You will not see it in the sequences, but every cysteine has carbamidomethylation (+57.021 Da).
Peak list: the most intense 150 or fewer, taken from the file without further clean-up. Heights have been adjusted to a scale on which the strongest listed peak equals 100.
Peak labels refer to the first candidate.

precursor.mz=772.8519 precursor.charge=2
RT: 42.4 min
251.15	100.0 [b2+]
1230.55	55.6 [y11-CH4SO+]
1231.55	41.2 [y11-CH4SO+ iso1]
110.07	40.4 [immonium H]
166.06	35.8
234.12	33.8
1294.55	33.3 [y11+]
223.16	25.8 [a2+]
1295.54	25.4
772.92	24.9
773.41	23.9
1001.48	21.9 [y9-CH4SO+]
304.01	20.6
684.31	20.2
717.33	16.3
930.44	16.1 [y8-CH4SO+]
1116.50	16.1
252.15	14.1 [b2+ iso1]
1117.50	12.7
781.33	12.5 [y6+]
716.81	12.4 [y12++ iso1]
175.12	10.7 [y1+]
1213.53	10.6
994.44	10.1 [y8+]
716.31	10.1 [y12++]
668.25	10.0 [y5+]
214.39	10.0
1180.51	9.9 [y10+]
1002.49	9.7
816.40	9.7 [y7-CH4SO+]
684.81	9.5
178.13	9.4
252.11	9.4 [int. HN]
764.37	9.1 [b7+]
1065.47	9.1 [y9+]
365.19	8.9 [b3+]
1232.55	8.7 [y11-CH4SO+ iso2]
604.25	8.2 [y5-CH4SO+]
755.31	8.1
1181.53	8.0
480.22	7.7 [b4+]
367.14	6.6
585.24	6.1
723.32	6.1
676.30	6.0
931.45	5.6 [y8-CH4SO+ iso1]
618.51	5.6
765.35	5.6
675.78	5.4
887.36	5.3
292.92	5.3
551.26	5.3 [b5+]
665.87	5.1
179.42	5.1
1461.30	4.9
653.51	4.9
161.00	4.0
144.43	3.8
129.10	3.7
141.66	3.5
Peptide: LHNDANVLCM(ox)GER 99%
Molecular formula: C61H101N21O22S2; Theoretical neutral mass: 1543.6871 Da; Cleavages seen: 8 of 12; Protein's organism: Helicobacter cinaedi; Neutral mass: 1543.689 Da; Stretches of unproven order: N6-V7, C9-E12

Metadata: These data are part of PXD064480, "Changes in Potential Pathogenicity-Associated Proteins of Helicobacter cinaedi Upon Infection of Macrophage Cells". Sample from Helicobacter cinaedi CCUG 18818 = ATCC BAA-847. Sample details: strain: ATCC BAA-847. The proteins underwent trypsin digestion. The measurements were made on Q Exactive HF.